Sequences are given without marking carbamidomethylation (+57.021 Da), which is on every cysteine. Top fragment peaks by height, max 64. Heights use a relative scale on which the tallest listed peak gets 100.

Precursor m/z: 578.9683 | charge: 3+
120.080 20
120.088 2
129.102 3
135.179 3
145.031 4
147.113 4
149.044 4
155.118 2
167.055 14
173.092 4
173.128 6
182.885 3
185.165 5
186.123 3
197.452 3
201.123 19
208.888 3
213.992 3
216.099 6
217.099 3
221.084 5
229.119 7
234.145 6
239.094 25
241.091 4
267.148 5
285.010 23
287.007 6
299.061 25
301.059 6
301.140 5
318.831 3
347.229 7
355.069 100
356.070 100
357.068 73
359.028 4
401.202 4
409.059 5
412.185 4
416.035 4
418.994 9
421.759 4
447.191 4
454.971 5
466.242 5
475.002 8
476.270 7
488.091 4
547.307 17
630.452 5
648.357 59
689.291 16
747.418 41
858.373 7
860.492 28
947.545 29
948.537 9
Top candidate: LDMSQNVSLVTAELSK
Estimated confidence: confident, 99%
Mods: none
Molecular formula: C73H127N19O27S
Calculated monoisotopic mass: 1733.8870 Da
Precursor mass error: -2.2 ppm
Matched intensity: 29%
Bonds covered: 11 of 15
Species: Homo sapiens
Observed mass: 1733.883 Da
Labelled peaks: y1 +K at 147.113, y2 +S at 234.145, y3 +L at 347.229, y4 +E at 476.270, y5 +A at 547.307, y6 +T at 648.357, y7 +V at 747.418, y9 +SL at 947.545, b2 +LD at 229.119, b4 +MS at 447.191, b6 +QN at 689.291, y1-H2O at 129.102, y8-H2O++ at 421.759, b8-NH3 at 858.373, a2 at 201.123, int(VTAE) at 401.202

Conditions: Taxonomy: Homo sapiens. Proteins were proteolysed with trypsin. MS2 fragmentation method: HCD.